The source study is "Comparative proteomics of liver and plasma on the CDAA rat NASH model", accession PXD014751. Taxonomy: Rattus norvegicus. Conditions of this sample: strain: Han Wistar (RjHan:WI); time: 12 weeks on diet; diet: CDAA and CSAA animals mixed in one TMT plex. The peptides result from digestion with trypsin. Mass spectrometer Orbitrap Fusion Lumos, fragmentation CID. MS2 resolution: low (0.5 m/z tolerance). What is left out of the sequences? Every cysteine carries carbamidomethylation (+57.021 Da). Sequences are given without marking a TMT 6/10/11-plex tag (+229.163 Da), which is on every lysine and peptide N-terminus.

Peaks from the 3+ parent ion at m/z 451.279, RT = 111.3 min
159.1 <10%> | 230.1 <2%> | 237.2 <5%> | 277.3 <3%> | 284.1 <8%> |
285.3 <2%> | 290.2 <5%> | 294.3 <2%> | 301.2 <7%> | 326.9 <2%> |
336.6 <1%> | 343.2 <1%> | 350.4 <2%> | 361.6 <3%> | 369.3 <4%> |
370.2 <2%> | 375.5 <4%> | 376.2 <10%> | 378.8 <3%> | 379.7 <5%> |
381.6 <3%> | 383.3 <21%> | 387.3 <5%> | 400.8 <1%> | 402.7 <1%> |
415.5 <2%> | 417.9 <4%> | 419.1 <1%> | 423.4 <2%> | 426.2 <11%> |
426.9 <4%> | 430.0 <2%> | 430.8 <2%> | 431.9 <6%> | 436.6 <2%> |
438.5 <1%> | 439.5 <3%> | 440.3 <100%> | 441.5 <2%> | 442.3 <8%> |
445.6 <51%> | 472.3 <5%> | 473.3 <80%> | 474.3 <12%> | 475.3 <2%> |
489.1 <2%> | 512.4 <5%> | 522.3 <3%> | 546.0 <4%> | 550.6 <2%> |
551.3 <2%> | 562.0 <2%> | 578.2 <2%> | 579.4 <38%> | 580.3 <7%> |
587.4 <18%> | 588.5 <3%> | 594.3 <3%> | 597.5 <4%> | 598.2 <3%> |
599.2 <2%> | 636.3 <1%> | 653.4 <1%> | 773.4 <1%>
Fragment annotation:
y1 +K: 376.2
y2 +P: 473.3
y2²⁺: 237.2
y3 +N: 587.4
y4²⁺ +W: 387.3
b2 +LV: 442.3
b3 +H: 579.4
b3²⁺: 290.2
b4²⁺ +W: 383.3
b5²⁺ +N: 440.3
a3: 551.3
precursor-H2O³⁺: 445.6
imm. W: 159.1
y2 iso1: 474.3
b3 iso1: 580.3
y3 iso1: 588.5
ID: LVHWNPK
Match probability: 98%
Runners-up: nothing close
PTMs: only the fixed ones
Chemical formula: C59[13C]8H104N14[15N]2O13
Monoisotopic mass: 1350.8178 Da
Matched intensity: 73%
Bond coverage: 5 of 6
Source protein: Carbonic anhydrase 3 (Ca3, P14141)
Observed mass: 1350.815 Da
Termini: one end was not made by the enzyme